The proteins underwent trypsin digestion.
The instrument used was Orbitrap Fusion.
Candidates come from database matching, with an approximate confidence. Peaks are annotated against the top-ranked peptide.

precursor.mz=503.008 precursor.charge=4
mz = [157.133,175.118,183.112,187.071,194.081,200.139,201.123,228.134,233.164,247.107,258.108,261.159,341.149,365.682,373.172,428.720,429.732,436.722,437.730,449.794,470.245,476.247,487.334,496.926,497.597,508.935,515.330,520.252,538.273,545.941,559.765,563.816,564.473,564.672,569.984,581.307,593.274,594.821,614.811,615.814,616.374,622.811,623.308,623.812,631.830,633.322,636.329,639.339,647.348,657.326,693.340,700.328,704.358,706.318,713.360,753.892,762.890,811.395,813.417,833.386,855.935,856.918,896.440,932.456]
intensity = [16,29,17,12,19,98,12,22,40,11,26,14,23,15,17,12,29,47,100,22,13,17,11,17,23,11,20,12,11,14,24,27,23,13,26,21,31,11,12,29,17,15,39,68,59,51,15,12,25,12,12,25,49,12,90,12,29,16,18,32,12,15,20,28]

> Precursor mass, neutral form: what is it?
2008.003 Da, found by subtracting 1.00728 from the m/z and multiplying the difference by 4.

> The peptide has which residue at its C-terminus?
Arginine (R).

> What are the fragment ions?
175.118,y1
200.139,a2
228.134,b2
258.108,int(AGE)
470.245,y4
508.935,y13 3+
581.307,y10 2+
622.811,y11-H2O 2+
623.308,y11-NH3 2+
631.830,y11 2+
704.358,y6
713.360,y12 2+
753.892,y13-H2O 2+
762.890,y13 2+
833.386,y7
855.935,y15 2+
932.456,y8

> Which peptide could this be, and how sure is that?
NIAGEVYTTKVESFTHGR (confidence 99%)

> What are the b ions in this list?
b2.